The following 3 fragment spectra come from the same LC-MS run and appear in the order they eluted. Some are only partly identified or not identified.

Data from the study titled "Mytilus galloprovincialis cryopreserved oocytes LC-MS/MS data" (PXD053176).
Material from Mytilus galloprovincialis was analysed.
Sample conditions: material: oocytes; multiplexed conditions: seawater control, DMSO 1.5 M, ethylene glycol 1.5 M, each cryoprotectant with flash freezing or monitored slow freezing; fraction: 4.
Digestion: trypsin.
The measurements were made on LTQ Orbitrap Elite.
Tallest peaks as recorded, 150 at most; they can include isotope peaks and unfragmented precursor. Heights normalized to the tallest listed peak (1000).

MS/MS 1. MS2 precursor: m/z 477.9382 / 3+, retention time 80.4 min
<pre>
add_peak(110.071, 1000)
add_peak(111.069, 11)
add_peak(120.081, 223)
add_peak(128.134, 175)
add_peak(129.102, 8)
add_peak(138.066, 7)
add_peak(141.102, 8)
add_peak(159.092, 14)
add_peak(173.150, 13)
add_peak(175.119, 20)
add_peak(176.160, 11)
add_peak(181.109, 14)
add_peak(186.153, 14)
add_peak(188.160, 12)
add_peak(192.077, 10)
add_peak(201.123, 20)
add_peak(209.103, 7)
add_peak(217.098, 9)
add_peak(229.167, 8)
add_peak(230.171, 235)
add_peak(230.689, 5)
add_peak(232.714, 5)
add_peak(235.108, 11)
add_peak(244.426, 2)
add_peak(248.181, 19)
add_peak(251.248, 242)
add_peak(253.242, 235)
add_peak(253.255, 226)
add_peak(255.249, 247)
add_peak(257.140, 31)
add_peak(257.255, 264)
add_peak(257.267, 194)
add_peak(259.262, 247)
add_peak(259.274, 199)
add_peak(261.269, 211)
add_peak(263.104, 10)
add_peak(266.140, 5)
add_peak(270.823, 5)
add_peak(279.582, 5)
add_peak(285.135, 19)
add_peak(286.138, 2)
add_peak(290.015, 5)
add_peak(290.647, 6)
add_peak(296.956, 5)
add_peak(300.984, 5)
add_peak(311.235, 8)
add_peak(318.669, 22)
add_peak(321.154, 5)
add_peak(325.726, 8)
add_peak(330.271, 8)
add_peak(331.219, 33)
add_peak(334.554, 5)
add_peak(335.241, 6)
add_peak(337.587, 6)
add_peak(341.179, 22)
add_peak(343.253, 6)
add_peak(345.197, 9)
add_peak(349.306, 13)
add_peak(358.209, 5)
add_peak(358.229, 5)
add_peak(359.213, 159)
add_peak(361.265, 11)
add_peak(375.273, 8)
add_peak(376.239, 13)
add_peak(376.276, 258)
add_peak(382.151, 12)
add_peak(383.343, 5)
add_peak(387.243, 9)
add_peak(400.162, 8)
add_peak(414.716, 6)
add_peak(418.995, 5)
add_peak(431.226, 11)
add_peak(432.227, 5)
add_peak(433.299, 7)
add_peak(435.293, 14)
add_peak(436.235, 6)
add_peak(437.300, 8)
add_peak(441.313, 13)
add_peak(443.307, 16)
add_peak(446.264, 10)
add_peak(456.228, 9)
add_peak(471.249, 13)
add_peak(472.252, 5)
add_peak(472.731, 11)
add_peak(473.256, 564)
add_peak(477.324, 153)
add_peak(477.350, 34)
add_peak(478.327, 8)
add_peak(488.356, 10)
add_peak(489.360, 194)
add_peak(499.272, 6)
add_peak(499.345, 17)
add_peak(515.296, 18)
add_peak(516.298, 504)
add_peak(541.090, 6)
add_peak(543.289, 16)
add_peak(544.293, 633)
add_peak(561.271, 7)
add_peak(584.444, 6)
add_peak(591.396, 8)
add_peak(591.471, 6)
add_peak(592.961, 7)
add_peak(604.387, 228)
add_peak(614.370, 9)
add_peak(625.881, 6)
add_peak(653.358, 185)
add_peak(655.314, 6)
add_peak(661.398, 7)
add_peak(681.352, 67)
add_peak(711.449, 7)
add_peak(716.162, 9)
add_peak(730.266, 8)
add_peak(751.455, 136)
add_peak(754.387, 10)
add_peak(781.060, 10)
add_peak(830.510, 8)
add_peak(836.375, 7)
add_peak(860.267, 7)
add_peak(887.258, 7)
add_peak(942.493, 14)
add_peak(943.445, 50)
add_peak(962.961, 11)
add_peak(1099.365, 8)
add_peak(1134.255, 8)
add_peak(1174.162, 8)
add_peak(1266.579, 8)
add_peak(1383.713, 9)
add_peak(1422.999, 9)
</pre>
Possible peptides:
* [+229.1629]-ENAHFDIK[+229.1629] [0.99]
Chemical formula: C59[13C]8H104N14[15N]2O18
Mass error: +0.3 ppm
Termini: one end was not made by the enzyme
Residues the ladder does not order: none
Labelled peaks:
110.071  immonium H
544.293  b3
473.256  b2
516.298  a3
376.276  y1
230.171  intact tag
604.387  y3
120.081  immonium F
489.360  y2
653.358  a4
128.134  tag reporter
359.213  b1
751.455  y4
681.352  b4
943.445  b6
331.219  a1
257.140  internal HF-CO
341.179  b4²⁺
285.135  internal HF
181.109  internal AH-CO
235.108  internal FD-CO
263.104  internal FD
456.228  b2-NH3
400.162  internal HFD
209.103  internal AH
414.716  b5²⁺
286.138  internal HF iso1

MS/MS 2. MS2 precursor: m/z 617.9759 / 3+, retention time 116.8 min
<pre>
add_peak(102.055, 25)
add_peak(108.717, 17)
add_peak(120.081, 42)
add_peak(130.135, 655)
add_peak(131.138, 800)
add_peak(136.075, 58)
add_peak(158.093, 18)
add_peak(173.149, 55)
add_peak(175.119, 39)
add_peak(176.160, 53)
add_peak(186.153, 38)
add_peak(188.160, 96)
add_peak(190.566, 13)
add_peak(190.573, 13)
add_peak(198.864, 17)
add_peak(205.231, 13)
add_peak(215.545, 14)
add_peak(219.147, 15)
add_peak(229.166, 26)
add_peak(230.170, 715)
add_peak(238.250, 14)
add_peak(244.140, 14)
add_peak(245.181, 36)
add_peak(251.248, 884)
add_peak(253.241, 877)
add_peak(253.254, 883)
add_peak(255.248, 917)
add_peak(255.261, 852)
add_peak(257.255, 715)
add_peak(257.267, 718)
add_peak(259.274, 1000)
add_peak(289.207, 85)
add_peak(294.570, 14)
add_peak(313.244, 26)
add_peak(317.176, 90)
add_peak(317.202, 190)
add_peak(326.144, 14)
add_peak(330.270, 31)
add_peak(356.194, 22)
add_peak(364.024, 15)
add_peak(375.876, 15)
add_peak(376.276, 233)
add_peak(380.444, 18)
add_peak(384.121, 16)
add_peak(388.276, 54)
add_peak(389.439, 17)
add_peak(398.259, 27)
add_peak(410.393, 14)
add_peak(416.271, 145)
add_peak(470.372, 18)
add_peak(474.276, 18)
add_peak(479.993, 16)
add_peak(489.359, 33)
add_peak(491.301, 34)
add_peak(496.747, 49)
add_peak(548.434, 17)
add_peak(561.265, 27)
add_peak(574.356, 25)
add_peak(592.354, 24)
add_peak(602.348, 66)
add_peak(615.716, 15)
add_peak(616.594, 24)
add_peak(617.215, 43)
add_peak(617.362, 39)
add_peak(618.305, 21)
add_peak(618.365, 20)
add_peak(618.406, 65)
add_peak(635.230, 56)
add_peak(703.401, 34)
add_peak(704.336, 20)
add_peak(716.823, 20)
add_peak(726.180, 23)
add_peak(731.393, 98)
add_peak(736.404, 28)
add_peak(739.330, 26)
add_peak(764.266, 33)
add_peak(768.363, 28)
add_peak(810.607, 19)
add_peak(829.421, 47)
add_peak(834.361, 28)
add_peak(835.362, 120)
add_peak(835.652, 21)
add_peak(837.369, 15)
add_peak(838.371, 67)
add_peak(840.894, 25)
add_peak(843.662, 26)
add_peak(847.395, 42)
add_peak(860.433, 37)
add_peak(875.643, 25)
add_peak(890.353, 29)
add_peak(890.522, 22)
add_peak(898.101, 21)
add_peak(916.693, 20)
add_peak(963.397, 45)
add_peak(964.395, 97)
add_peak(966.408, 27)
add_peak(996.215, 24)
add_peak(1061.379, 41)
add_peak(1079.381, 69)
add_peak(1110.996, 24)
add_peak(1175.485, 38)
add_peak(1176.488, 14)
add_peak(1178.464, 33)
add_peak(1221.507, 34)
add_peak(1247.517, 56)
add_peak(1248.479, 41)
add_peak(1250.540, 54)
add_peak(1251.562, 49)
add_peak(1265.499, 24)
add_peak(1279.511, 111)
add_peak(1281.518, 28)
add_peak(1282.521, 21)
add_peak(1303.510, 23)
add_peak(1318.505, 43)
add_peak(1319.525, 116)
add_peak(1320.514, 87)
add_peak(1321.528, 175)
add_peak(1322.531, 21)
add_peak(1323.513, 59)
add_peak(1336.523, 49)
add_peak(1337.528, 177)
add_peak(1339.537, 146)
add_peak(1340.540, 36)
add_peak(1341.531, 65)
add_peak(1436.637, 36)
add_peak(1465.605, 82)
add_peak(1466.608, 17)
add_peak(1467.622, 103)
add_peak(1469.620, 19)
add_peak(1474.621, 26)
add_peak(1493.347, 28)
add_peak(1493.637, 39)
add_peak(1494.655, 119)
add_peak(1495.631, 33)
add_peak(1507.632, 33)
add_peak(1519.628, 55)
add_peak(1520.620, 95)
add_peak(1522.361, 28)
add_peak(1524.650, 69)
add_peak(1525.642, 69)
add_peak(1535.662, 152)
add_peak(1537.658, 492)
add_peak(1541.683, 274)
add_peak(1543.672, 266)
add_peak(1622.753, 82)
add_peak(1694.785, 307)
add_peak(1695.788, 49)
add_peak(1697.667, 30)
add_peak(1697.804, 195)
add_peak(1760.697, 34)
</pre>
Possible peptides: none found

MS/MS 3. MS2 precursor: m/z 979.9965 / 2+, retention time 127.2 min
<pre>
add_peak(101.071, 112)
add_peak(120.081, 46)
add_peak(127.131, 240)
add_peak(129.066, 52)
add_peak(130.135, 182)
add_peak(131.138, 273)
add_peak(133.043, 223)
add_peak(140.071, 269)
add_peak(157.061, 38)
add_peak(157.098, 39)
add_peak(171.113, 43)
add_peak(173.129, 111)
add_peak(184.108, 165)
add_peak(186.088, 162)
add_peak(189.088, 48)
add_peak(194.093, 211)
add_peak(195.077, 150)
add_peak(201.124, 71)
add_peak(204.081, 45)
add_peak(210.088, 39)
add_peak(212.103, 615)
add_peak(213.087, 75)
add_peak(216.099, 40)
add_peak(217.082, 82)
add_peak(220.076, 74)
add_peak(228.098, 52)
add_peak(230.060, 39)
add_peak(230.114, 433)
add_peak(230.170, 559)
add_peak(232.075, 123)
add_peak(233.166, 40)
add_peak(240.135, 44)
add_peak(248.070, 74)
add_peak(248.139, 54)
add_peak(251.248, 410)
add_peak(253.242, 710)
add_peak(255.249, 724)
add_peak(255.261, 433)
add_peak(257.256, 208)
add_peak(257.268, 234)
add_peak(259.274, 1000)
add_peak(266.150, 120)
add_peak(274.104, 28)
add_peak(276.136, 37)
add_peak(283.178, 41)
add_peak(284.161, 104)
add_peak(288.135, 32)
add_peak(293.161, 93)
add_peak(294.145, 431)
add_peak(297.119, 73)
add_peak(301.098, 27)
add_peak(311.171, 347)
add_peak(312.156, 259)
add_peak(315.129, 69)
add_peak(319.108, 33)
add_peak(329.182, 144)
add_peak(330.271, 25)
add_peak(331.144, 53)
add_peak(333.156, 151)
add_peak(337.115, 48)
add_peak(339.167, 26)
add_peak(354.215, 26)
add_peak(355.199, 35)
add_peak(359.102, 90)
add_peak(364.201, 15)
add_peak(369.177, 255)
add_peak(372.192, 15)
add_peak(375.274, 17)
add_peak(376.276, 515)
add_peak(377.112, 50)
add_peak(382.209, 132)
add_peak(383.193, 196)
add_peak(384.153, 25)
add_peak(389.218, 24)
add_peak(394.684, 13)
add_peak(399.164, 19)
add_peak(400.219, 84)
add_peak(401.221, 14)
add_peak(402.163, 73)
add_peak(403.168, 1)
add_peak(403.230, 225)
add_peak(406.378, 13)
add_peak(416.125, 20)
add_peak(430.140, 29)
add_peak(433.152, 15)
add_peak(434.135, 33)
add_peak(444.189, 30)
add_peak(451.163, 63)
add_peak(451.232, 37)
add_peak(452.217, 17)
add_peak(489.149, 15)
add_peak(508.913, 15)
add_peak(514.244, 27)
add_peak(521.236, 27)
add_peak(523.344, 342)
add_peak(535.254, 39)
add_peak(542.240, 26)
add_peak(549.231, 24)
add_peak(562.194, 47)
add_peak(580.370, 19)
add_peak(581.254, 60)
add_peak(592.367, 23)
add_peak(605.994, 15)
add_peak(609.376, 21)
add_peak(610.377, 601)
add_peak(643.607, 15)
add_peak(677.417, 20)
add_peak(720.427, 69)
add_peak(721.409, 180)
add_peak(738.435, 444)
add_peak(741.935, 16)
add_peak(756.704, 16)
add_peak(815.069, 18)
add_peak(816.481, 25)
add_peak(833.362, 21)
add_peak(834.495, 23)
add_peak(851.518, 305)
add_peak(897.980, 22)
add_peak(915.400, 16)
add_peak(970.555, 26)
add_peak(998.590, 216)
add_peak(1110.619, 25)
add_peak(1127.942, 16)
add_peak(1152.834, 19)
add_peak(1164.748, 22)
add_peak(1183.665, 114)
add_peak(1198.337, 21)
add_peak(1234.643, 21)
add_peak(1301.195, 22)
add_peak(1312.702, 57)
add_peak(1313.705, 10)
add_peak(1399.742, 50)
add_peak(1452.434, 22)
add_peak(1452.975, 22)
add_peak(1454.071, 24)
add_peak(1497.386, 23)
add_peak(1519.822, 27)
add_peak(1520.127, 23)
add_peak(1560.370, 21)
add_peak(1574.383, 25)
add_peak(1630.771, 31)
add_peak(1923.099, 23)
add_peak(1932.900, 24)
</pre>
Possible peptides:
* QTVAC[+57.0215]SEGQFLQSFK[+229.1629] [0.99]
Chemical formula: C83[13C]4H136N21[15N]O27S
Mass error: +0.7 ppm
Protein match: Uncharacterized protein (MGAL_10B069471, A0A8B6C1E0)
Residues the ladder does not order: Q1-T2, G8-Q9
Labelled peaks:
212.103  b2-H2O
610.377  y3
230.170  intact tag
376.276  y1
738.435  y4
230.114  b2
311.171  b3-H2O
523.344  y2
851.518  y5
131.138  tag reporter
312.156  b3-NH3
127.131  tag reporter
133.043  immonium C(cam)
998.590  y6
383.193  b4-NH3
130.135  tag reporter
721.409  y4-NH3
333.156  internal GQF
329.182  b3
382.209  b4-H2O
1183.665  y8
101.071  a1
359.102  internal C[+57.0215]SE-H2O
400.219  b4
213.087  b2-NH3
402.163  internal SEGQ
297.119  internal EGQ-H2O
720.427  y4-H2O
315.129  internal EGQ
1312.702  y9
331.144  internal VAC[+57.0215]
377.112  internal C[+57.0215]SE
1399.742  y10
120.081  immonium F
319.108  internal AC[+57.0215]S
434.135  internal C[+57.0215]SEG
274.104  internal SEG
301.098  internal AC[+57.0215]S-H2O
542.240  b5-H2O
389.218  internal QFL
592.367  y3-H2O
834.495  y5-NH3
401.221  b4 iso1
1313.705  y9 iso1
403.168  internal SEGQ iso1